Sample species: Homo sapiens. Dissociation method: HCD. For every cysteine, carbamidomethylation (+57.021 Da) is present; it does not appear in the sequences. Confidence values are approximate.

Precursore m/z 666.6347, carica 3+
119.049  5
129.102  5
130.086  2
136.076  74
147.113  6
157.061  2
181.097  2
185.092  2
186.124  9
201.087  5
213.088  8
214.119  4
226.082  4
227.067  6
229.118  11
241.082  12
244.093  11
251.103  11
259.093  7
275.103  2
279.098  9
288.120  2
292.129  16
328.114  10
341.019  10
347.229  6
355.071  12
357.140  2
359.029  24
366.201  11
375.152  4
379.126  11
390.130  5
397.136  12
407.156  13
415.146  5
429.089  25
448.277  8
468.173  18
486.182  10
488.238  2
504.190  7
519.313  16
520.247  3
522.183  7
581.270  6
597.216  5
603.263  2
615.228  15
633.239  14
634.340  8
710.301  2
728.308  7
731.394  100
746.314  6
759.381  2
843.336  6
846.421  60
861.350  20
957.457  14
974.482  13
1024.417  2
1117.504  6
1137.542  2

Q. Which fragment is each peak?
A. {"147.113": "y1 +K", "347.229": "y3 +SL", "448.277": "y4 +T", "519.313": "y5 +A", "634.340": "y6 +D", "731.394": "y7 +P", "366.201": "y7^2+", "846.421": "y8 +D", "974.482": "y9 +Q", "1137.542": "y10 +Y", "259.093": "b2 +EE", "504.190": "b5 +SSA", "633.239": "b6 +E", "746.314": "b7 +L", "861.350": "b8 +D", "1024.417": "b9 +Y", "129.102": "y1-H2O", "130.086": "y1-NH3", "957.457": "y9-NH3", "241.082": "b2-H2O", "328.114": "b3-H2O", "415.146": "b4-H2O", "486.182": "b5-H2O", "615.228": "b6-H2O", "728.308": "b7-H2O", "843.336": "b8-H2O", "185.092": "internal-DP-CO", "201.087": "internal-AE", "213.088": "internal-DP", "229.118": "internal-LD", "244.093": "internal-QD", "251.103": "internal-DY-CO", "279.098": "internal-DY", "288.120": "internal-SAE", "292.129": "internal-YQ", "375.152": "internal-ESSA", "407.156": "internal-DYQ", "522.183": "internal-DYQD", "136.076": "Y immonium"}

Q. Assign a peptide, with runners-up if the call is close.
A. EESSAELDYQDPDATSLK (99%)

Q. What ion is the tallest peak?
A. The peak at m/z 731.394 is the ion y7, which here means the last 7 residues (PDATSLK), charge 1+.

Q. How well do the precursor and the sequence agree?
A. m/z (calc) = 666.6323; error = +3.7 ppm.

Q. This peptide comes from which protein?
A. Chromodomain-helicase-DNA-binding protein 1-like (CHD1L, Q86WJ1), residues 701 to 718.